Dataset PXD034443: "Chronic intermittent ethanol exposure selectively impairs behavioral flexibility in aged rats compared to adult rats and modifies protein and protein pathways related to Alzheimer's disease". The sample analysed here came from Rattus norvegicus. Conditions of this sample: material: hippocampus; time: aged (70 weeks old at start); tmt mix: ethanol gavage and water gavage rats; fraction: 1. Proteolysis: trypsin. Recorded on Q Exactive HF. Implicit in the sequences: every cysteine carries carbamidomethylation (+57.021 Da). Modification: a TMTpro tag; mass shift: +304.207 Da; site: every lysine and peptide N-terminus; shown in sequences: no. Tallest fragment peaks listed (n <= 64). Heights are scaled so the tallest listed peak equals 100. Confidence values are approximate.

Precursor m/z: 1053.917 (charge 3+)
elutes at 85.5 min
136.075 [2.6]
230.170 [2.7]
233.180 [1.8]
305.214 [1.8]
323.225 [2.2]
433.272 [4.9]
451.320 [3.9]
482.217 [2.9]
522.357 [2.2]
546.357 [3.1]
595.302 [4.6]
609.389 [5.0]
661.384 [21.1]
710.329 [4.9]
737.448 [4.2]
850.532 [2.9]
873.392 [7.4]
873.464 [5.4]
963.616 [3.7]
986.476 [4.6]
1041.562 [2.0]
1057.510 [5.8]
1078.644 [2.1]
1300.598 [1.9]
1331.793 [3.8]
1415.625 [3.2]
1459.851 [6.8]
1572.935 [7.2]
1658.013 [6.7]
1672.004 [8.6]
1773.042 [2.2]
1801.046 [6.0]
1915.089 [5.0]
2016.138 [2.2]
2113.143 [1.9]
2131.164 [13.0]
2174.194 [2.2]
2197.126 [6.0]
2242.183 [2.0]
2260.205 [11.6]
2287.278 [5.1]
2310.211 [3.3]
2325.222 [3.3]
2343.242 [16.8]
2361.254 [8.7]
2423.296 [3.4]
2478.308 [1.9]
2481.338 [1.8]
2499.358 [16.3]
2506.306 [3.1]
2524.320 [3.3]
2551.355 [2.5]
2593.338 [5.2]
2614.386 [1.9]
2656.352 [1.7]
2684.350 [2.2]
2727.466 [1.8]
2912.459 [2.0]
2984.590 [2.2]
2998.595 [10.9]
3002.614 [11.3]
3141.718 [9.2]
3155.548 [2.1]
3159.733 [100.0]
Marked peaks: 451.320 is y1 | 522.357 is y2 | 609.389 is y3 | 737.448 is y4 | 850.532 is y5 | 963.616 is y6 | 1078.644 is y7 | 1658.013 is y9 | 1773.042 is y10 | 2174.194 is y14 | 2287.278 is y15 | 2499.358 is y17 | 2614.386 is y18 | 2727.466 is y19 | 433.272 is b1 | 546.357 is b2 | 661.384 is b3 | 873.464 is b5 | 1041.562 is b13^2 | 2197.126 is b14 | 2310.211 is b15 | 2423.296 is b16 | 2551.355 is b17 | 2481.338 is y17-H2O | 3159.733 is precursor | 305.214 is cleaved tag
ID: QIDPDLGSQEDFKDLLQSAK
Probability correct: 99%
Monoisotopic mass: 3158.7281 Da; Intensity explained: 52%; Bond coverage: 14 of 19; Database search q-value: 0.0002; Protein: Amino acid transporter heavy chain SLC3A2 (Slc3a2, Q794F9); Position in protein: 172-191; Protein's organism: Rattus norvegicus; Precursor neutral mass: 3158.729 Da